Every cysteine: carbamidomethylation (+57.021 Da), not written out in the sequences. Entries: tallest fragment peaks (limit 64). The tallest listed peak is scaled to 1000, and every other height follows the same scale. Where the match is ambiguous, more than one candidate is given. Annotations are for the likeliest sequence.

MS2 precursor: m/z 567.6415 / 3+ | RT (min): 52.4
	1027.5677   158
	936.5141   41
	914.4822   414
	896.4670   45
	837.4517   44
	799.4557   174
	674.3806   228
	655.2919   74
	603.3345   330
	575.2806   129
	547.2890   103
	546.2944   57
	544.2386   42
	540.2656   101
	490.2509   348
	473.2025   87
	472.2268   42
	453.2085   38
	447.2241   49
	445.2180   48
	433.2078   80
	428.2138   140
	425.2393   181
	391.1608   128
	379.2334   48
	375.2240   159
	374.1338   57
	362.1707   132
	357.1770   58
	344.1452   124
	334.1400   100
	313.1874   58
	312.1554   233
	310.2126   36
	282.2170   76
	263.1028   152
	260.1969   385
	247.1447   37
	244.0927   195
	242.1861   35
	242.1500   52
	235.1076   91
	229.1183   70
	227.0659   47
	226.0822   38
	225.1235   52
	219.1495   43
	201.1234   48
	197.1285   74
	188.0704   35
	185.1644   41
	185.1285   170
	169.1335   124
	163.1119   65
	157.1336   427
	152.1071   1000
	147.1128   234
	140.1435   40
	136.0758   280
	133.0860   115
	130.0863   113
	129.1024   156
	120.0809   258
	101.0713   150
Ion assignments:
a2 157.1336
y7 914.4822
y2 260.1969
y4 490.2509
y5 603.3345
imm. F 120.0809
y1 147.1128
int. DK(cr) 312.1554
int. QD 244.0927
int. IDK(cr) 425.2393
y6 799.4557
b2 185.1285
y3 375.2240
y8 1027.5677
y1-H2O 129.1024
int. DF 263.1028
imm. Q 101.0713
b4 428.2138
int. DFV 362.1707
b5 575.2806
int. QDF 391.1608
int. IDD 344.1452
y1-NH3 130.0863
a5 547.2890
int. DK(cr)ID 540.2656
int. DF-CO 235.1076
int. K(cr)I-CO 282.2170
int. ID 229.1183
int. LQD 357.1770
b3 313.1874
int. LQ 242.1500
int. ID-CO 201.1234
y7-H2O 896.4670
int. FV-CO 219.1495
int. FV 247.1447
int. K(cr)I 310.2126
y2-H2O 242.1861
What it could be:
1. ALQDFVIDK(cr)IDDLK, 0.99
Formula: C78H125N17O25 | Monoisotopic mass: 1699.9033 Da | Precursor error: -0.3 ppm | Share of listed intensity explained: 66% | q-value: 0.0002 | Species: Escherichia coli

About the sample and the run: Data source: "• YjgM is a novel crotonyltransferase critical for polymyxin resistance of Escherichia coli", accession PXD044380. Origin (species): Escherichia coli. Recorded for this sample: material: whole-cell protein; genotype: wild type; extract: crotonyl-lysine peptide enrichment. The digest was prepared with trypsin. Mass spectrometer: Q Exactive. Fragmentation method: HCD.